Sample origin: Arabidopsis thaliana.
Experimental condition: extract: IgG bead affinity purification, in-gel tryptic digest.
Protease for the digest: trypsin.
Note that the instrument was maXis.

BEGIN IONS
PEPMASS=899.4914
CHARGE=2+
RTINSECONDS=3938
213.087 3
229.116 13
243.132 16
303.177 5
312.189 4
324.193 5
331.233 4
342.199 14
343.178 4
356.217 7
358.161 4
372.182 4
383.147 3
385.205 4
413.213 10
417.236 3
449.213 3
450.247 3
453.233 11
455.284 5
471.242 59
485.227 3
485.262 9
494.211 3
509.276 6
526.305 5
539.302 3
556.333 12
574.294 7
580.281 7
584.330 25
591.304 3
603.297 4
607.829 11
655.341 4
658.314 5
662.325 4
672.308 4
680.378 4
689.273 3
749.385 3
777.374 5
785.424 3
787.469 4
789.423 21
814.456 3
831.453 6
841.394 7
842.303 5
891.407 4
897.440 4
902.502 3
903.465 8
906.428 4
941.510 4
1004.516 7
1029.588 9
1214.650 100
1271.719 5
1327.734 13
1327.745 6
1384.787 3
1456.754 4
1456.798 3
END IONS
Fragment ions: y10 (1214.650); y10 2+ (607.829); y11 +I (1327.745); y12 +E (1456.798); y13 2+ +I (785.424); b2 +VE (229.116); b3 +I (342.199); b4 +E (471.242); b5 +I (584.330); b12 (1456.754); b3-H2O (324.193); b4-H2O (453.233); a5 (556.333); int EI (243.132); int IEI (356.217); int EIEI (485.262); int RQLQ (526.305)
Call: VEIEIAEM[Oxidation]RQLQPLL
Estimated probability: 0.30